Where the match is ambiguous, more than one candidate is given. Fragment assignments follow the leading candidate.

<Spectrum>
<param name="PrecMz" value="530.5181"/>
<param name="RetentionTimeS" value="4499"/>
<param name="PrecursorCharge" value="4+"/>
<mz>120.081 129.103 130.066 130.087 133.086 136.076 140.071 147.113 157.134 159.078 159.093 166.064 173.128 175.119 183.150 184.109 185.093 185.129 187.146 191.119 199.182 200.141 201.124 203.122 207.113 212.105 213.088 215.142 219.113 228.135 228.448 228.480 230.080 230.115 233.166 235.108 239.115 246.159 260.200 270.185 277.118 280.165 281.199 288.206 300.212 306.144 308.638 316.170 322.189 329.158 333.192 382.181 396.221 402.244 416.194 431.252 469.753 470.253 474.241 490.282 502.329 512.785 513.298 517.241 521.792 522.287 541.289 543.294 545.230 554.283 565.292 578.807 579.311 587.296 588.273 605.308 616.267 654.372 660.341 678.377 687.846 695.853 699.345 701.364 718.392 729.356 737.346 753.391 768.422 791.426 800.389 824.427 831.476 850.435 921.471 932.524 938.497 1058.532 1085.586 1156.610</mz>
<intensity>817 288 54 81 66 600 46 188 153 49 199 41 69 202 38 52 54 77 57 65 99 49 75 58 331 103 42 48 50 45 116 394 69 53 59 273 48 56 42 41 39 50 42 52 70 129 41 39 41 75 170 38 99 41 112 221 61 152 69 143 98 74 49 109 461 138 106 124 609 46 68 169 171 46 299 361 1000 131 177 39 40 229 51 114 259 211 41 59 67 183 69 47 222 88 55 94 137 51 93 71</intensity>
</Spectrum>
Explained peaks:
m/z 616.267: b6+
m/z 120.081: immonium F
m/z 545.230: b5+
m/z 136.076: immonium Y
m/z 207.113: internal-AY-CO
m/z 588.273: a6+
m/z 129.103: y1-H2O+
m/z 235.108: internal-AY
m/z 695.853: y11++
m/z 729.356: b7+
m/z 159.093: immonium W
m/z 147.113: y1+
m/z 791.426: y6+
m/z 660.341: y10++
m/z 579.311: y9++ 13C
m/z 333.192: y2+
m/z 578.807: y9++
m/z 157.134: internal-AI-CO
m/z 470.253: y3+
m/z 938.497: y7+
m/z 654.372: y5+
m/z 306.144: internal-AYA
m/z 543.294: y8++
m/z 416.194: b4+
m/z 517.241: a5+
m/z 541.289: y4+
m/z 396.221: y6++
m/z 1085.586: y8+
m/z 130.087: y1-NH3+
m/z 185.129: internal-AI
m/z 329.158: b3+
m/z 1156.610: y9+
m/z 800.389: b8+
m/z 191.119: internal-AF-CO
m/z 469.753: y7++
m/z 921.471: y7-NH3+
m/z 219.113: internal-AF
m/z 322.189: internal-HLA
m/z 308.638: b6++
m/z 316.170: y2-NH3+
Assignment: RGDSEAIAYAFFHLAHWK
Assignment confidence: 0.99
Competing matches: -
Elemental formula: C100H139N27O25 | Calculated monoisotopic mass: 2118.0435 Da | Mass error: -0.1 ppm | Share of listed intensity explained: 60% | Protein match: Suppressor of tumorigenicity 7 protein (ST7, Q9NRC1) | Protein positions: 436-453 | Organism: Homo sapiens | Measured neutral mass: 2118.043 Da | Residues the ladder does not order: R1-D3

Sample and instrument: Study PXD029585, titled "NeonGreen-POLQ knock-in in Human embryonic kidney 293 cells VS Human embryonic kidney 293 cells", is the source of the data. Species: Homo sapiens. Conditions of this sample: strain: HEK-293T; material: nuclear extract; extract: mNeonGreen-Trap immunoprecipitation. Peptides were produced with trypsin as the protease. The instrument in this experiment was Orbitrap Exploris 480; ions were fragmented by HCD.